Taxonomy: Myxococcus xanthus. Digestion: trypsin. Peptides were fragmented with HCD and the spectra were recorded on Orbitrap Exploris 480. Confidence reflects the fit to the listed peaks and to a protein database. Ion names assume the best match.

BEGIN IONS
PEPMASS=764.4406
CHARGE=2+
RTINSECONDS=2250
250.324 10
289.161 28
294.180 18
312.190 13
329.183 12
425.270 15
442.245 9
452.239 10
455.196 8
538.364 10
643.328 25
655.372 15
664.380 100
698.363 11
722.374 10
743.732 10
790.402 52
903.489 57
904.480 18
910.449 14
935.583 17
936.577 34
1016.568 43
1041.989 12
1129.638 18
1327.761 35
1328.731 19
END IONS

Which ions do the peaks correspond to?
[(289.161, "y3 +GGR"), (643.328, "y4 +K[Biotin]"), (790.402, "y5 +F"), (903.489, "y6 +L"), (452.239, "y6 2+"), (1016.568, "y7 +L"), (1129.638, "y8 +L"), (1327.761, "y10 +PT"), (664.380, "y10 2+"), (655.372, "y10-H2O 2+"), (294.180, "internal IPT-H2O"), (312.190, "internal IPT")]

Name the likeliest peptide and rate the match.
1. SIPTLLLFK[Biotin]GGR, fairly high

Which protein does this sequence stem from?
Thioredoxin (trxA, A0A4Y6AKC0), residues 76 to 87.